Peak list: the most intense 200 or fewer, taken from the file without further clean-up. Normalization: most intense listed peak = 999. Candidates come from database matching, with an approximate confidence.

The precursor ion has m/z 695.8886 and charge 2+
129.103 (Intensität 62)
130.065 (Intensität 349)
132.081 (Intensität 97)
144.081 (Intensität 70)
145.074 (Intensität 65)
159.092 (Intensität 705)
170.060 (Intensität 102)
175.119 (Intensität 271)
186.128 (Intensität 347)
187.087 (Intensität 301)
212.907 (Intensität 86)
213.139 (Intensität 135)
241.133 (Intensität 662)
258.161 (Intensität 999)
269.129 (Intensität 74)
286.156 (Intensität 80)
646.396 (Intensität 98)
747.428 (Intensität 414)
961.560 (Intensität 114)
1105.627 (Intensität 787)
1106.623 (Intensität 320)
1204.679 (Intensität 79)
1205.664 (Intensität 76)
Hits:
#1 WVGSTITGTVTLR - 0.99
Modified residues: none | Calculated monoisotopic mass: 1389.7616 Da | Precursor error: +0.7 ppm | Explained intensity: 61% | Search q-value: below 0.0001 | Measured neutral mass: 1389.763 Da | Order taken from the database: G3-S4, T5-I6, G8-L12
Annotation:
| m/z | ion |
|---|---|
| 175.119 | y1 |
| 646.396 | y6 |
| 747.428 | y7 |
| 961.560 | y9 |
| 1105.627 | y11 |
| 1204.679 | y12 |
| 286.156 | b2 |
| 258.161 | a2 |
| 159.092 | immonium W |
| 1106.623 | y11 13C |

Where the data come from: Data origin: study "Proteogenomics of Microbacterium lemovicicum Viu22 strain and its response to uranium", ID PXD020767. The sample was obtained from Microbacterium sp. LEw-1055. Sample details: strain: Viu22. The enzyme used for digestion was trypsin. Measured on Q Exactive HF.